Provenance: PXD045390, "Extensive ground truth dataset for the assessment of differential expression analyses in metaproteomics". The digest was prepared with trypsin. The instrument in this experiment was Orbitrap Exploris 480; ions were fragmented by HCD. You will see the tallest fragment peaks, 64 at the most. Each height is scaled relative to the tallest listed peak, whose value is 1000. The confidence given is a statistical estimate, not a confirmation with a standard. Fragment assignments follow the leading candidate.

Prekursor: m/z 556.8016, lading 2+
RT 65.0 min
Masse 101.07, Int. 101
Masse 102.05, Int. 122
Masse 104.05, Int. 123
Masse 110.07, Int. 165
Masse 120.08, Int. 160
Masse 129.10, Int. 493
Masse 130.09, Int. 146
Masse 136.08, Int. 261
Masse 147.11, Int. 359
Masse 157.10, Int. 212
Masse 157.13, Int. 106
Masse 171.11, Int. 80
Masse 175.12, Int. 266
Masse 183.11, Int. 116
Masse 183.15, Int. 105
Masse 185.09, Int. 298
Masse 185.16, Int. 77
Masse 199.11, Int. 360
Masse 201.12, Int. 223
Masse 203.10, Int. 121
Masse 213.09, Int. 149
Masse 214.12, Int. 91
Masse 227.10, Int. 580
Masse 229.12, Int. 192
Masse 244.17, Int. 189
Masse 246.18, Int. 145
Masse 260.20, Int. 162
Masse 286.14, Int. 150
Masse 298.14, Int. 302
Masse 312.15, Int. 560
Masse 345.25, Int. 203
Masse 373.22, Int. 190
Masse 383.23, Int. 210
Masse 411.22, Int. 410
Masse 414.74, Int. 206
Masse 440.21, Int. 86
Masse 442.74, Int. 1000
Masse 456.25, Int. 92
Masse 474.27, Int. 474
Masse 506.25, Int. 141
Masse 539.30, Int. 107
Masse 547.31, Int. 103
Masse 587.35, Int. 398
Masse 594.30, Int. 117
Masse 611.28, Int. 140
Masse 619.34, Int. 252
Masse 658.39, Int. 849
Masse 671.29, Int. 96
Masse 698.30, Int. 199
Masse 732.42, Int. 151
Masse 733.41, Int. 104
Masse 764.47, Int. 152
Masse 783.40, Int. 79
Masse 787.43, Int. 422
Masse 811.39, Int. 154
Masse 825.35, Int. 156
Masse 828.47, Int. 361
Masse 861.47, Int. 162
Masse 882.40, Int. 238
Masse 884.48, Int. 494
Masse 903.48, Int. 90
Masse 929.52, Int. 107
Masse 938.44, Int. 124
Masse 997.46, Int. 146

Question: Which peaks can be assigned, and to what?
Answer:
| m/z | ion |
|---|---|
| 175.12 | y1 +R |
| 373.22 | y3 +PT |
| 474.27 | y4 +T |
| 587.35 | y5 +I |
| 658.39 | y6 +A |
| 787.43 | y7 +E |
| 884.48 | y8 +P |
| 442.74 | y8++ |
| 229.12 | b2 +LD |
| 201.12 | a2 |
| 298.14 | int PEA |
| 411.22 | int PEAI |
| 102.05 | immonium E |

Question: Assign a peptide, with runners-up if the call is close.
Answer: LDPEAITPTR (confidence 99%)

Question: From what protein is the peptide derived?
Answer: Acetolactate synthase isozyme II large subunit (ilvG, Q1ME02, Rhizobium johnstonii), residues 532 to 541 (not unique: other genes encoding it, 17).

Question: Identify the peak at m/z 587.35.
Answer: Ion: y5. m/z: 587.35. Corresponds to the last 5 residues (ITPTR), charge 1+.

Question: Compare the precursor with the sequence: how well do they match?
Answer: A theoretical m/z of 556.8009 puts the error at +1.2 ppm.